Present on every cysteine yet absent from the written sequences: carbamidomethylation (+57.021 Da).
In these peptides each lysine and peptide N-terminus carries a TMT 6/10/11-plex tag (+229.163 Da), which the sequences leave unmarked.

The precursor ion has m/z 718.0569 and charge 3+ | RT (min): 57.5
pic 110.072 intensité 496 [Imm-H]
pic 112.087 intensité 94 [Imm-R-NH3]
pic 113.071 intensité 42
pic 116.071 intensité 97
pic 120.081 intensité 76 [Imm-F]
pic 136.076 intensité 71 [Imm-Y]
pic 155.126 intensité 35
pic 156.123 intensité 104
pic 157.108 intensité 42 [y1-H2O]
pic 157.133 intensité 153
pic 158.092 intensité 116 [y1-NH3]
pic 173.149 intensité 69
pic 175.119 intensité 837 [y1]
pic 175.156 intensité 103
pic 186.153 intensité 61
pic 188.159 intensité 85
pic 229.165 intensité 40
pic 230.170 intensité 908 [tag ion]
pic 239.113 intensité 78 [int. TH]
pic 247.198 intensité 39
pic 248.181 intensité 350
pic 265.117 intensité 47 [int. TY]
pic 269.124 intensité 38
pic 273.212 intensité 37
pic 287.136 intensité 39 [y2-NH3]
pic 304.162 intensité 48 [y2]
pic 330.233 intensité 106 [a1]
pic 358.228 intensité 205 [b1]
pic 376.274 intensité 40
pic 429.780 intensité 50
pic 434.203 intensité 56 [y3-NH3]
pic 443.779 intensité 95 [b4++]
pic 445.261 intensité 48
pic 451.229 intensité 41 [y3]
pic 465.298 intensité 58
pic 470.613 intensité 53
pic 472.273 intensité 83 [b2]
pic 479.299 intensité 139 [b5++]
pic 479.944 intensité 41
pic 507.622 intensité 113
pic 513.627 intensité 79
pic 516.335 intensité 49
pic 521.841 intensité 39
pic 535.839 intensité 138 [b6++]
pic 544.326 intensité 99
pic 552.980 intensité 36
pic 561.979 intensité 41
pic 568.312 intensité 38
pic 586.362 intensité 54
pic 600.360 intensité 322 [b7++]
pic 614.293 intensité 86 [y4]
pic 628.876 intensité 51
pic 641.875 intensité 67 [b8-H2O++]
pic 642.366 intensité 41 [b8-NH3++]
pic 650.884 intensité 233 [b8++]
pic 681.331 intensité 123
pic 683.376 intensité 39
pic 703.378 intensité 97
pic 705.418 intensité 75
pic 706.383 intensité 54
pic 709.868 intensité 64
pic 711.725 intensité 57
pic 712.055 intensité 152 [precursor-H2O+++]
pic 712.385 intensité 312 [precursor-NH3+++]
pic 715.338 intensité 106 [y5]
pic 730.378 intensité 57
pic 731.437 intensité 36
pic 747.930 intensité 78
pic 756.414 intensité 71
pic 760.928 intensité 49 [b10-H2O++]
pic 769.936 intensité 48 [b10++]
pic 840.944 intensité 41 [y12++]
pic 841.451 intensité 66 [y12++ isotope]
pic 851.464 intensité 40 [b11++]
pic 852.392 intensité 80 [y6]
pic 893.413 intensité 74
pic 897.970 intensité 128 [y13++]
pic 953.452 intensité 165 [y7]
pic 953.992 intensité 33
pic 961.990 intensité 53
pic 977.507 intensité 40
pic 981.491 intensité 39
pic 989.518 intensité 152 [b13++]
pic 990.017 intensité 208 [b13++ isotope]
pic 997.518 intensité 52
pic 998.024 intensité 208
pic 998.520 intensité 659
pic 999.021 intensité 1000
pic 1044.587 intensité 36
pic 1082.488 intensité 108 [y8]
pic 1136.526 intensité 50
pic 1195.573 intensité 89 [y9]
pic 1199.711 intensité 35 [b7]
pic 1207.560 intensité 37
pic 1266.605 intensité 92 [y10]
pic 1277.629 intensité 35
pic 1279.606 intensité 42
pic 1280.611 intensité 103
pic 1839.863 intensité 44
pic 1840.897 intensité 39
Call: QNGKALETHTYFER (confident, 99%)
PTMs: only the fixed ones
Theoretical neutral mass: 2151.1478 Da
Mass error: +0.5 ppm
Cleavages seen: 12 of 13
Observed mass: 2151.149 Da

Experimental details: The sample was taken from Bos taurus. Cleavage enzyme: trypsin. Tandem mass spectra were obtained on Q Exactive.